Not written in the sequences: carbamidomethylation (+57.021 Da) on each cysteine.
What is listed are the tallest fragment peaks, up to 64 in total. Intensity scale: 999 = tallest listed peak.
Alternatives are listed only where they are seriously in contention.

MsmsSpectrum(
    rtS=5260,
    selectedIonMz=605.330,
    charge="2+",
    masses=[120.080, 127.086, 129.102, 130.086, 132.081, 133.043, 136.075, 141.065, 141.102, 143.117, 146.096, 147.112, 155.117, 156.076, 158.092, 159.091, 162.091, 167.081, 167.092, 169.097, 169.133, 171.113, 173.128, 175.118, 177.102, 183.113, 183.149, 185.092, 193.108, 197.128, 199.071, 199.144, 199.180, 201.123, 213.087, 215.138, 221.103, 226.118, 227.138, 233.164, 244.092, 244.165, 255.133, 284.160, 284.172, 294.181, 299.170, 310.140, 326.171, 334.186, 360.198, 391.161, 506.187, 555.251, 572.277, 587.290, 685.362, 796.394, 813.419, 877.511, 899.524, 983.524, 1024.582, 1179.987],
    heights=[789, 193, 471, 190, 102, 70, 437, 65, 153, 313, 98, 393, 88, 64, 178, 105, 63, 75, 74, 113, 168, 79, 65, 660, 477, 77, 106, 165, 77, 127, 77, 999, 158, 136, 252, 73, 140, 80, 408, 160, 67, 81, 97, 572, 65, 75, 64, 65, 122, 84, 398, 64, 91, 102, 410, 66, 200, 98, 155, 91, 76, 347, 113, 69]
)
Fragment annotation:
175.118  y1+
360.198  y3+
572.277  y5+
685.362  y6+
813.419  y7+
983.524  y9+
227.138  b2+
284.160  b3+
158.092  y1-NH3+
555.251  y5-NH3+
796.394  y7-NH3+
199.144  a2+
299.170  internal-GLQ
326.171  internal-LPD
Best candidate: (+26)-SLGLQLPDGQR
Conf.: 0.80
Other contenders: other [0.20]

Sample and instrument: The origin of the sample is Homo sapiens. Recorded for this sample: strain: OCI-AML5; material: cells. Digestion was done with trypsin. Which instrument and fragmentation? Q Exactive HF and HCD.